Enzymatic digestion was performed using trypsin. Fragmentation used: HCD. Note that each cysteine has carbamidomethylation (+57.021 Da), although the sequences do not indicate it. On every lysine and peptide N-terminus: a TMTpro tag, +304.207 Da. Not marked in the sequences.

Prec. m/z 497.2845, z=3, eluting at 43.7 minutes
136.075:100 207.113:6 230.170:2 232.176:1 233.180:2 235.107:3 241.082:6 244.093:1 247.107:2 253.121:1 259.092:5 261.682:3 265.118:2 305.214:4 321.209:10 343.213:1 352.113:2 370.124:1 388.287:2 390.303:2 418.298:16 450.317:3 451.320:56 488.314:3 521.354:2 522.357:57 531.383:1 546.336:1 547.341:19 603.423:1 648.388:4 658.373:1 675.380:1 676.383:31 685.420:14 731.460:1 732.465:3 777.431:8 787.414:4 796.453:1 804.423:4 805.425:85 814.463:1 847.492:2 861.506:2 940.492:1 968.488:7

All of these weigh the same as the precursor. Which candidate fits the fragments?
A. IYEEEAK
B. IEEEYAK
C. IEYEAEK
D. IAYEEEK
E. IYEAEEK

B

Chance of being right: 0.99
Matched peaks: 136.08 = immonium Y | 207.11 = int(YA-CO) | 235.11 = int(YA) | 241.08 = int(EE-H2O) | 259.09 = int(EE) | 261.68 = y2++ | 305.21 = whole tag | 343.21 = y3++ | 390.30 = a1 | 418.30 = b1 | 451.32 = y1 | 522.36 = y2 | 547.34 = b2 | 648.39 = a3 | 658.37 = b3-H2O | 676.38 = b3 | 685.42 = y3 | 777.43 = a4 | 787.41 = b4-H2O | 796.45 = y4-H2O | 805.43 = b4 | 814.46 = y4 | 940.49 = a5 | 968.49 = b5